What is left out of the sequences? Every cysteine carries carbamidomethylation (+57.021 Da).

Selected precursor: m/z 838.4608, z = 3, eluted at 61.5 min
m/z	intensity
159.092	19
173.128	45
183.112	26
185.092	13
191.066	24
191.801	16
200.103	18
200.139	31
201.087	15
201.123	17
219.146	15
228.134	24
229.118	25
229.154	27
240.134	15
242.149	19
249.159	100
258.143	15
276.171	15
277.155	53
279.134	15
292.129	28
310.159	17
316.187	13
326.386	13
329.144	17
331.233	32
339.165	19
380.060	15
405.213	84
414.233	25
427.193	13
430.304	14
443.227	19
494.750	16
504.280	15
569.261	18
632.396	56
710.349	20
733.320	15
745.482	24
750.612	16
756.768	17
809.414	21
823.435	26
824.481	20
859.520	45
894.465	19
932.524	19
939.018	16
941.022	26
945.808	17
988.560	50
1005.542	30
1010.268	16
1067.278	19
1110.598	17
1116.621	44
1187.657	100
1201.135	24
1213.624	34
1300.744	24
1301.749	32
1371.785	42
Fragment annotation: 331.233: y3 +ALK; 430.304: y4 +V; 632.396: y6 +TT; 745.482: y7 +I; 859.520: y8 +N; 988.560: y9 +E; 1116.621: y10 +Q; 1187.657: y11 +A; 1300.744: y12 +I; 1371.785: y13 +A; 941.022: y17(2+); 1005.542: y18(2+) +E; 277.155: b2 +LY; 405.213: b3 +Q; 504.280: b4 +V; 1213.624: b10; 932.524: y17-NH3(2+); 1110.598: y20-NH3(2+); 249.159: a2; 173.128: int. TV-CO; 183.112: int. TV-H2O; 200.103: int. AQ; 200.139: int. KA; 201.123: int. TV; 228.134: int. QV; 229.118: int. VE; 276.171: int. FK; 292.129: int. YQ; 316.187: int. ITT; 329.144: int. AQE; 1301.749: y12 iso1
Call: LYQVEYAFKAIAQENITTVALK (high)
Chemical formula: C117H185N27O34; Theoretical neutral mass: 2512.3577 Da; Mass error: +1.1 ppm; Backbone bonds with an ion: 14 of 21; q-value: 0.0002; From protein: Proteasome subunit alpha type-6 (Prosalpha1, Q9XZJ4); Protein's organism: Drosophila melanogaster; Observed mass: 2512.361 Da; Order not shown by the fragments: L1-Y2, Y6-K9, A20-K22

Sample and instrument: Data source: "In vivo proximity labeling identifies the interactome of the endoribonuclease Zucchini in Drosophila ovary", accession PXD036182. The sample under study is from Drosophila melanogaster. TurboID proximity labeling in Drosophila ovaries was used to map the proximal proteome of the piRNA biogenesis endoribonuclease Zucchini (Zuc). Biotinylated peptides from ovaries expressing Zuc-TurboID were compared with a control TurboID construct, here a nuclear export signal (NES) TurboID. Experimental condition: material: ovary; extract: streptavidin-enriched biotinylated peptides. Proteins were cut into peptides with trypsin. The measurements used Orbitrap Eclipse as the mass spectrometer and HCD for fragmentation.